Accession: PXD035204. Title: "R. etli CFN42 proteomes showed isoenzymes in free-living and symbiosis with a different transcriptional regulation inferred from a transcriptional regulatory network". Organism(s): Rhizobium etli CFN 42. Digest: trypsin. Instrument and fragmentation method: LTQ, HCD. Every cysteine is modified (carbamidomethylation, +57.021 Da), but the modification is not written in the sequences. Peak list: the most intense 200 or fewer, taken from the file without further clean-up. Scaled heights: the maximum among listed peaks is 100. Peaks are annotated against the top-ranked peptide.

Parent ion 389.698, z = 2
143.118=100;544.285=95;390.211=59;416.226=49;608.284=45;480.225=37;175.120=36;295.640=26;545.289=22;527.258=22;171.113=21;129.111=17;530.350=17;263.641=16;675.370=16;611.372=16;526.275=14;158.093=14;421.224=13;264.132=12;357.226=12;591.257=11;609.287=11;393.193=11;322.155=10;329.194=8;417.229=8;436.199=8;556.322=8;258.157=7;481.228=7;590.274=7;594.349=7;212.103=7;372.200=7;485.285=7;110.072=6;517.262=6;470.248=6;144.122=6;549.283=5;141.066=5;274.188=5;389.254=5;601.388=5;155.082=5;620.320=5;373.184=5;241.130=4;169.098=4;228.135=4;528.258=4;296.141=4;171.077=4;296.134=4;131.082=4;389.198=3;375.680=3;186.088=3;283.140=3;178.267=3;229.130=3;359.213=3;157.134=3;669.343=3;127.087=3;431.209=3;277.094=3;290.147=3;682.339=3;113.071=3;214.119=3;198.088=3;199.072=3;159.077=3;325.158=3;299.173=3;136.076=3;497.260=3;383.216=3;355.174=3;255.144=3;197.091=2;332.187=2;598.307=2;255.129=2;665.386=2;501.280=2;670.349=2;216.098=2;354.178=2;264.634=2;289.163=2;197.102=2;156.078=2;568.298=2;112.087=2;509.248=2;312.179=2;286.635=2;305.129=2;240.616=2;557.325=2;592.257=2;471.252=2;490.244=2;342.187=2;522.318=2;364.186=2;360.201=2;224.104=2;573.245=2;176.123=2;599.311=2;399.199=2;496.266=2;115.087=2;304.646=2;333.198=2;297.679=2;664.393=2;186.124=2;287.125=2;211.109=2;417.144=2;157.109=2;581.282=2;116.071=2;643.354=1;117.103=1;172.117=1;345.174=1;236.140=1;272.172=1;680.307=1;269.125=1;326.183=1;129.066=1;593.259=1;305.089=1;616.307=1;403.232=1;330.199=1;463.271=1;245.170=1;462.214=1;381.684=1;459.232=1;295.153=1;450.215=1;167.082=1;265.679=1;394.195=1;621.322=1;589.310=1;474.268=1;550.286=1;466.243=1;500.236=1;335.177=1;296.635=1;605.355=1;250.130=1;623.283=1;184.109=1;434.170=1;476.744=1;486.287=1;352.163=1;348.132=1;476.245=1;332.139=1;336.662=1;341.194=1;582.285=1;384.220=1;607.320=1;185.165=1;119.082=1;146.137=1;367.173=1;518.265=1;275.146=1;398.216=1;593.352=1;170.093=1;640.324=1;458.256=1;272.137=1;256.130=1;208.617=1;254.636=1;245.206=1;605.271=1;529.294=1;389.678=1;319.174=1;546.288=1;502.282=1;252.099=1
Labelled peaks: y1 +R at 175.120; y2 +M[+15.9949] at 322.155; y3 +A at 393.193; y4 +S at 480.225; y4^2 at 240.616; y5 +Q at 608.284; y5^2 at 304.646; y6^2 +V at 354.178; b2 +AV at 171.113; b3 +Q at 299.173; y1-H2O at 157.109; y1-NH3 at 158.093; y2-CH4SO at 258.157; y2-NH3 at 305.129; y3-CH4SO at 329.194; y4-CH4SO at 416.226; y4-H2O at 462.214; y4-CH4SO^2 at 208.617; y5-CH4SO at 544.285; y5-H2O at 590.274; y5-NH3 at 591.257; y5-H2O^2 at 295.640; y5-NH3^2 at 296.134; y6-CH4SO at 643.354; y6-H2O^2 at 345.174; a2 at 143.118; internal QSAM[+15.9949] at 434.170; imm(R-NH3) at 112.087; a2 isotope at 144.122; b2 isotope at 172.117; y1 isotope at 176.123; y5-H2O^2 isotope at 296.141; y5-NH3^2 isotope at 296.635; y3-CH4SO isotope at 330.199; y3 isotope at 394.195; y4-CH4SO isotope at 417.229; y4 isotope at 481.228; y5-CH4SO isotope at 545.289; y5-CH4SO 2nd isotope at 546.288; y5-NH3 isotope at 592.257; y5-NH3 2nd isotope at 593.259; y5 isotope at 609.287
Interpretation: AVQSAM[+15.9949]R - firm
Modified residues: oxidation on M6; Organism: Rhizobium etli